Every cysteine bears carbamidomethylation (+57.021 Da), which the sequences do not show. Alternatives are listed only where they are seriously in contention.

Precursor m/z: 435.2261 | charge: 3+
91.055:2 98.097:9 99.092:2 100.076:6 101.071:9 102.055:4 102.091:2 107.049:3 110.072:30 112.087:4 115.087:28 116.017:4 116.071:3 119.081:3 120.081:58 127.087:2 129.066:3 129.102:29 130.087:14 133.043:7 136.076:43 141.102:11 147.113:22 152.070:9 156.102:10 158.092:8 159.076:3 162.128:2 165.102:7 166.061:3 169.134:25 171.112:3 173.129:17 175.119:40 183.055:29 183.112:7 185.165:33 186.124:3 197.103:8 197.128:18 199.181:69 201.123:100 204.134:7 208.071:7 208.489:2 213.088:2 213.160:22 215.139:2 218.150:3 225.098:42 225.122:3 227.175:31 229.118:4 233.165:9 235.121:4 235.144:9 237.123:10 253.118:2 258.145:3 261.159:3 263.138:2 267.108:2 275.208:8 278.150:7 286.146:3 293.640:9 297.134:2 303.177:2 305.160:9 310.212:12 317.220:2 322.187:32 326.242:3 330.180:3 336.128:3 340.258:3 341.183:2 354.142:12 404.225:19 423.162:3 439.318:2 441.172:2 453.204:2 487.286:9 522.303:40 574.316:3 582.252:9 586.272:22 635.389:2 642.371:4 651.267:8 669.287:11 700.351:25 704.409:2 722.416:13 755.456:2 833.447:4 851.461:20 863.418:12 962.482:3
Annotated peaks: [(175.119, "y1 +R"), (322.187, "y2 +F"), (522.303, "y4 +SL"), (635.389, "y5 +L"), (722.416, "y6 +S"), (851.461, "y7 +E"), (330.180, "y8^3 +H"), (229.118, "b2 +DI"), (453.204, "b4 +SH"), (582.252, "b5 +E"), (669.287, "b6 +S"), (158.092, "y1-17"), (305.160, "y2-17"), (704.409, "y6-18"), (833.447, "y7-18"), (651.267, "b6-18"), (201.123, "a2"), (336.128, "int(SHE-18)"), (354.142, "int(SHE)"), (441.172, "int(SHES)"), (102.055, "Imm-E"), (110.072, "Imm-H"), (112.087, "Imm-R-17"), (120.081, "Imm-F")]
Leading candidate: DISHESLSLFR
ID confidence: confident, 99%
Precursor mass error: -0.3 ppm
Protein match: NADH dehydrogenase [ubiquinone] 1 alpha subcomplex assembly factor 3 (NDUFAF3, H0ZFC8)
Species: Taeniopygia guttata
Neutral mass: 1302.656 Da

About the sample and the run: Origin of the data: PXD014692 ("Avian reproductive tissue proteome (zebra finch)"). Taxon: Taeniopygia guttata. The digest was prepared with trypsin. Note that the data were acquired on Q Exactive with HCD fragmentation.